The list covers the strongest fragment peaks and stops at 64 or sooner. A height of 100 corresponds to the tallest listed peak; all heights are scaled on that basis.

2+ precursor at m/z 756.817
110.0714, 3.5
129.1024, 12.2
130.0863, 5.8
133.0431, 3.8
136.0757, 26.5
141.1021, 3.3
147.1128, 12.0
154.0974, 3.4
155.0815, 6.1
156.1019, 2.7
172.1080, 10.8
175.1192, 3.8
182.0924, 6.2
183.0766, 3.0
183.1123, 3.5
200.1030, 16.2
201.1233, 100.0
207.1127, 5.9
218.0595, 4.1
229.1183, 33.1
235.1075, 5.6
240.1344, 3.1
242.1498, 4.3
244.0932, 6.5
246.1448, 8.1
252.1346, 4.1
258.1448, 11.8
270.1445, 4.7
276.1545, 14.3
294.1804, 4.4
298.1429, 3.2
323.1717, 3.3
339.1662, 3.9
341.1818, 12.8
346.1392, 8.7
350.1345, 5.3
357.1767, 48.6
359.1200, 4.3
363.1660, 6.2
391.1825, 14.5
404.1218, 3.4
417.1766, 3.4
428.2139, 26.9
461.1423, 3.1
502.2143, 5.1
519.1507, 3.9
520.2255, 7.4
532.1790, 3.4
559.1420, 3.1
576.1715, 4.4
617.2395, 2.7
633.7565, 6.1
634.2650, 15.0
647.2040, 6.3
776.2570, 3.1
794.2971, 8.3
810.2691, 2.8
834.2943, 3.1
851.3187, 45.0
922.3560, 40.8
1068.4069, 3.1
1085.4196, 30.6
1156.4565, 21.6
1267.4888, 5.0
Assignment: DIQAYAGC[Carbamidomethyl]NEDEK, probability 0.99
Mods: carbamidomethylation on C8
Elemental formula: C61H93N17O26S
Calculated monoisotopic mass: 1511.6198 Da
Explained intensity: 82%
Bond coverage: 11 of 12
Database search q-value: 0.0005
Source protein: 1-Cys peroxiredoxin (LOC118267240, A0A2H1WM86)
Observed mass: 1511.619 Da
Order taken from the database: D1-I2
Peak assignments:
- y_1-H2O, 129.1024
- y_1-NH3, 130.0863
- imm(C(cam)), 133.0431
- imm(Y), 136.0757
- y_1, 147.1128
- int(QA-CO), 172.1080
- int(QA), 200.1030
- a_2, 201.1233
- int(AY-CO), 207.1127
- int(GC[Carbamidomethyl]), 218.0595
- b_2, 229.1183
- int(AY), 235.1075
- int(IQ), 242.1498
- int(NE), 244.0932
- y_2-H2O, 258.1448
- y_2, 276.1545
- b_3-H2O, 339.1662
- b_3, 357.1767
- int(NED), 359.1200
- int(QAY), 363.1660
- y_3, 391.1825
- int(C[Carbamidomethyl]NE), 404.1218
- b_4, 428.2139
- int(GC[Carbamidomethyl]NE), 461.1423
- y_4-H2O, 502.2143
- int(C[Carbamidomethyl]NED), 519.1507
- y_4, 520.2255
- y_5-NH3, 617.2395
- y_11-H2O^2, 633.7565
- y_5, 634.2650
- y_6, 794.2971
- y_7-NH3, 834.2943
- y_7, 851.3187
- y_8, 922.3560
- y_9, 1085.4196
- y_10, 1156.4565
- y_11-NH3, 1267.4888

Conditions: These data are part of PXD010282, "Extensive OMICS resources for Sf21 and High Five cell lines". The study's record names Spodoptera frugiperda and Trichoplusia ni. Conditions of this sample: strain: Sf21; material: cells; extract: tryptic peptides, high pH reversed-phase prefractionated; method: MaxQuant Andromeda peak list, HCD FTMS. Protease: trypsin. The peak lists were processed by MaxQuant, which moves fragments of known charge to their 1+ m/z.